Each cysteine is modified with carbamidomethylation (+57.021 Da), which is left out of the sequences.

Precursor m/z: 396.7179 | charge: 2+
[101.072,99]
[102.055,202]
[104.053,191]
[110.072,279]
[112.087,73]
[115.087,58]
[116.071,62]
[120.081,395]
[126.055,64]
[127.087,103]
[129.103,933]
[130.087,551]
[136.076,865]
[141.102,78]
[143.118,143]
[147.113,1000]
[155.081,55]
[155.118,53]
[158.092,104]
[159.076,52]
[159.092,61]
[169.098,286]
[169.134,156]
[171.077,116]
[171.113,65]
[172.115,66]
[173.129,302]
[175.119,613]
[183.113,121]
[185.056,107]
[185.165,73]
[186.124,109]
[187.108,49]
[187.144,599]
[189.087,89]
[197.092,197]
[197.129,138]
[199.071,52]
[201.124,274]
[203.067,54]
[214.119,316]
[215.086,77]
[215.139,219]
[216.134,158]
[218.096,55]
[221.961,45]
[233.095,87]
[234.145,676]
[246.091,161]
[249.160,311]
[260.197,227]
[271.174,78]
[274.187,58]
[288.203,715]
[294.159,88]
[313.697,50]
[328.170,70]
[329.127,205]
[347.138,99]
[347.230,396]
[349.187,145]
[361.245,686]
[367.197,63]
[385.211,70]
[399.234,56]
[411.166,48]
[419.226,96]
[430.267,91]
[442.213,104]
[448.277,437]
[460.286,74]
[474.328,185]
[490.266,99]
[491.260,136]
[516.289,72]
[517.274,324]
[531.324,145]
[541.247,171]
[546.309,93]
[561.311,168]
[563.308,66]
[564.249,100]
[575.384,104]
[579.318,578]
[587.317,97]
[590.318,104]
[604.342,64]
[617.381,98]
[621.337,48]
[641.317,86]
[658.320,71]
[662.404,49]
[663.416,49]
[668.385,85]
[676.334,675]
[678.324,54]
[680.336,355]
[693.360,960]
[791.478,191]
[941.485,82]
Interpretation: VNMTLSK (0.99)
PTMs: none; Calculated monoisotopic mass: 791.4211 Da; Matched intensity: 38%; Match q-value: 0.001; Protein match: Small ribosomal subunit protein uS4 (P17959); Position in protein: 44-50; Taxon: Trypanosoma brucei; Measured neutral mass: 791.421 Da
Marked peaks:
104.053 M immonium
129.103 y1-H2O
130.087 y1-NH3
147.113 y1
186.124 a2
197.092 b2-NH3
214.119 b2
216.134 y2-H2O
234.145 y2
329.127 int(NMT-H2O)
347.138 int(NMT)
347.230 y3
430.267 y4-H2O
448.277 y4
561.311 y5-H2O
579.318 y5
676.334 y6-NH3
693.360 y6

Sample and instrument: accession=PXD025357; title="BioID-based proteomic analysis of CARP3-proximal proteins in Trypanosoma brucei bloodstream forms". Organism(s): Trypanosoma brucei. Digestion: trypsin. Acquisition was done on Q Exactive. Charge deconvolution was applied to those fragments whose charge was readable.